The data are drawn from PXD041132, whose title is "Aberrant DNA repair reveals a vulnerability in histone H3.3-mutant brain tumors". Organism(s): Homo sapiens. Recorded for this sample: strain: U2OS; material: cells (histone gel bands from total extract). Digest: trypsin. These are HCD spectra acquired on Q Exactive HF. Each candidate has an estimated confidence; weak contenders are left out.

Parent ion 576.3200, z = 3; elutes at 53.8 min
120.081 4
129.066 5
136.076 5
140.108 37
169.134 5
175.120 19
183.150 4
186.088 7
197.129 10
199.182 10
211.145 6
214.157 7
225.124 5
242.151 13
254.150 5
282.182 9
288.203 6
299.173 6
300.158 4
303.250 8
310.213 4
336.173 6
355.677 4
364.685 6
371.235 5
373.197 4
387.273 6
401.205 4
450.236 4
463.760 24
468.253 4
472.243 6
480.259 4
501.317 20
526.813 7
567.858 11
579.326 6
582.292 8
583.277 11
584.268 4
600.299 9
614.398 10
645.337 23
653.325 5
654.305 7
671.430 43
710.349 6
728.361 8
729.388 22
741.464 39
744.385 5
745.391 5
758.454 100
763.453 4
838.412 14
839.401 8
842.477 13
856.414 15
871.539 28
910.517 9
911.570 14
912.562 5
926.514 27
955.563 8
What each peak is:
m/z 129.07: int AG
m/z 175.12: y1
m/z 186.09: int GQ
m/z 214.16: int QI-CO
m/z 242.15: int QI
m/z 288.20: y2
m/z 299.17: int GQI
m/z 300.16: int K(prop)D
m/z 336.17: b6 2+
m/z 355.68: b7-H2O 2+
m/z 364.69: b7 2+
m/z 387.27: y3
m/z 401.21: int TK(prop)D
m/z 468.25: b4-NH3
m/z 472.24: int ATK(prop)D
m/z 501.32: y4
m/z 582.29: b5-H2O
m/z 583.28: b5-NH3
m/z 600.30: b5
m/z 614.40: y5
m/z 653.33: b6-H2O
m/z 654.31: b6-NH3
m/z 671.43: y6
m/z 710.35: b7-H2O
m/z 728.36: b7
m/z 758.45: y7
m/z 838.41: b8-H2O
m/z 839.40: b8-NH3
m/z 856.41: b8
m/z 871.54: y8
Leading candidate: QATK(prop)DAGQISGLNVLR, more likely than not, 70%